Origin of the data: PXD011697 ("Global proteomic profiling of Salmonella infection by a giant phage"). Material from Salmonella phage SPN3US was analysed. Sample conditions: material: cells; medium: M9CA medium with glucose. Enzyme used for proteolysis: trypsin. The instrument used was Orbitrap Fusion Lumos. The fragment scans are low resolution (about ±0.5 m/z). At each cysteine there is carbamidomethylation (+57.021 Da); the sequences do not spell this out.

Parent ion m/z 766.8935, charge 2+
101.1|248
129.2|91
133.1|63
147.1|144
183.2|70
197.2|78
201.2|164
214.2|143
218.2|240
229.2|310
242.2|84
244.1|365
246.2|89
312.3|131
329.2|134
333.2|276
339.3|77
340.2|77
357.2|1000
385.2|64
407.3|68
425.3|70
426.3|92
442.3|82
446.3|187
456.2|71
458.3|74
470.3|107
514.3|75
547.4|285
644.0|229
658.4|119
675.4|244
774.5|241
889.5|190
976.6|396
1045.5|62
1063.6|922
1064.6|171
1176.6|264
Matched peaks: 147.1 (y1 +K), 218.2 (y2 +A), 333.2 (y3 +S(fo)), 446.3 (y4 +L), 547.4 (y5 +T), 675.4 (y6 +Q), 774.5 (y7 +V), 889.5 (y8 +D), 976.6 (y9 +S), 1063.6 (y10 +S), 1176.6 (y11 +L), 229.2 (b2 +ID), 357.2 (b3 +Q), 470.3 (b4 +L), 658.4 (y6-NH3), 1045.5 (y10-H2O), 644.0 (y12-H2O²⁺), 339.3 (b3-H2O), 329.2 (a3), 442.3 (a4), 201.2 (a2 or y2-NH3), 1064.6 (y10 iso1)
Candidate sequences:
1. IDQLSSDVQTLS(fo)AK	0.85
PTMs: formylation on S12; Chemical formula: C64H109N17O26; Theoretical neutral mass: 1531.7730 Da; Precursor mass error: -0.3 ppm; Matched intensity: 75%; Precursor neutral mass: 1531.772 Da; Order taken from the database: I1-D2